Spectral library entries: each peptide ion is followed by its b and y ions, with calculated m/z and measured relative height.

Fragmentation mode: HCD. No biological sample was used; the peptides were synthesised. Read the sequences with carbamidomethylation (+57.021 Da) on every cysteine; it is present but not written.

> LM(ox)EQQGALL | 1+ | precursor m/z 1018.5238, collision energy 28
261.127 [41] <b2>
390.169 [35] <b3>
501.303 [33] <y5>
518.228 [60] <b4>
629.362 [15] <y6>
646.286 [76] <b5>
703.308 [20] <b6>
758.404 [12] <y7>
774.345 [100] <b7>
887.429 [52] <b8>

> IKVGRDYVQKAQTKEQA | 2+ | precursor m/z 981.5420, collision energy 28
475.251 [12] <y4>
554.377 [5] <b5>
576.299 [16] <y5>
629.867 [4] <b11++>
669.404 [13] <b6>
693.896 [7] <b12++>
704.357 [12] <y6>
744.420 [13] <b13++>
775.394 [19] <y7>
808.468 [77] <b14++>
811.418 [8] <y14++>
832.468 [5] <b7>
860.952 [11] <y15++>
872.989 [68] <b15++>
903.489 [12] <y8>
925.000 [5] <y16++>
931.536 [18] <b8>
937.018 [100] <b16++>
1031.548 [7] <y9>
1059.595 [12] <b9>
1187.690 [24] <b10>
1258.727 [13] <b11>
1293.680 [9] <y11>
1386.785 [12] <b12>
1487.833 [4] <b13>
1615.928 [3] <b14>

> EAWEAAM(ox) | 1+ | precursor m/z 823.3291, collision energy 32
166.053 [80] <y1>
201.087 [34] <b2>
237.090 [82] <y2>
308.127 [40] <y3>
387.166 [100] <b3>
516.209 [44] <b4>
587.246 [22] <b5>
658.283 [24] <b6>

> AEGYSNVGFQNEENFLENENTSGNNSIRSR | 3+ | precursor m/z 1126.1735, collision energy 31
175.119 [19] <y1>
201.087 [30] <b2>
258.108 [35] <b3>
262.151 [5] <y2>
309.688 [9] <y5++>
421.172 [7] <b4>
546.281 [9] <y10++>
603.303 [12] <y11++>
618.368 [23] <y5>
622.247 [7] <b6>
721.315 [14] <b7>
724.845 [12] <y13++>
732.411 [16] <y6>
845.909 [7] <y15++>
919.443 [9] <y16++>
976.464 [7] <y17++>
1040.986 [7] <y18++>
1162.529 [23] <y20++>
1205.598 [5] <y11>
1226.558 [21] <y21++>
1300.092 [12] <y22++>
1328.603 [100] <y23++>
1334.641 [7] <y12>
1378.137 [12] <y24++>
1478.674 [19] <y26++>

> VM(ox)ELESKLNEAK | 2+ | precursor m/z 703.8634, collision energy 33
147.113 [31] <y1>
218.150 [62] <y2>
247.111 [86] <b2>
347.193 [5] <y3>
376.154 [83] <b3>
461.235 [41] <y4>
489.238 [13] <b4>
516.290 [11] <y9++>
574.320 [29] <y5>
580.812 [13] <y10++>
618.280 [5] <b5>
654.329 [58] <y11++>
702.414 [26] <y6>
789.446 [81] <y7>
918.489 [100] <y8>
946.491 [5] <b8>
1031.573 [65] <y9>
1160.616 [98] <y10>

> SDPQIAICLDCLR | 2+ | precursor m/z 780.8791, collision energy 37
175.119 [18] <y1>
203.066 [3] <b2>
288.203 [4] <y2>
300.119 [3] <b3>
428.178 [17] <b4>
448.234 [44] <y3>
541.262 [8] <b5>
563.261 [11] <y4>
612.299 [5] <b6>
676.345 [10] <y5>
679.850 [2] <y11++>
836.375 [53] <y6>
949.459 [46] <y7>
1020.497 [100] <y8>
1133.581 [46] <y9>
1261.639 [8] <y10>
1358.692 [3] <y11>

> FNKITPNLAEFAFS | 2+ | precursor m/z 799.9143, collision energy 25
253.118 [100] <y2>
262.119 [10] <b2>
324.155 [11] <y3>
390.214 [17] <b3>
464.766 [6] <b8++>
471.224 [14] <y4>
500.285 [11] <b9++>
503.298 [31] <b4>
564.806 [49] <b10++>
600.266 [5] <y5>
604.345 [91] <b5>
638.340 [48] <b11++>
671.304 [9] <y6>
673.859 [75] <b12++>
701.398 [2] <b6>
747.393 [33] <b13++>
784.388 [2] <y7>
815.441 [6] <b7>
898.430 [2] <y8>
928.525 [20] <b8>
995.483 [53] <y9>
999.562 [17] <b9>
1096.531 [11] <y10>
1128.605 [43] <b10>
1209.615 [2] <y11>
1275.673 [20] <b11>
1337.710 [4] <y12>
1346.710 [56] <b12>

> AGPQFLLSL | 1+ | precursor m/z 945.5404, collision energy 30
219.134 [3] <y2>
226.119 [86] <b3>
332.218 [2] <y3>
354.177 [43] <b4>
501.246 [75] <b5>
592.370 [5] <y5>
614.330 [100] <b6>
727.414 [44] <b7>
814.446 [8] <b8>
817.482 [9] <y7>

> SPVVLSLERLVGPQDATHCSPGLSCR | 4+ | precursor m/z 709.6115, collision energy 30
175.119 [4] <y1>
185.092 [48] <b2>
284.160 [72] <b3>
383.229 [43] <b4>
422.182 [2] <y3>
491.290 [9] <b9++>
496.313 [11] <b5>
537.234 [20] <y9++>
547.832 [2] <b10++>
587.758 [7] <y10++>
592.287 [4] <y5>
623.277 [15] <y11++>
670.991 [2] <y18+++>
680.790 [4] <y12++>
689.340 [35] <y6>
714.006 [9] <y19+++>
751.700 [11] <y20+++>
776.372 [30] <y7>
780.711 [76] <y21+++>
793.346 [7] <y14++>
818.406 [100] <y22+++>
821.857 [20] <y15++>
851.428 [98] <y23+++>
884.451 [46] <y24+++>
936.403 [22] <y8>
1073.462 [9] <y9>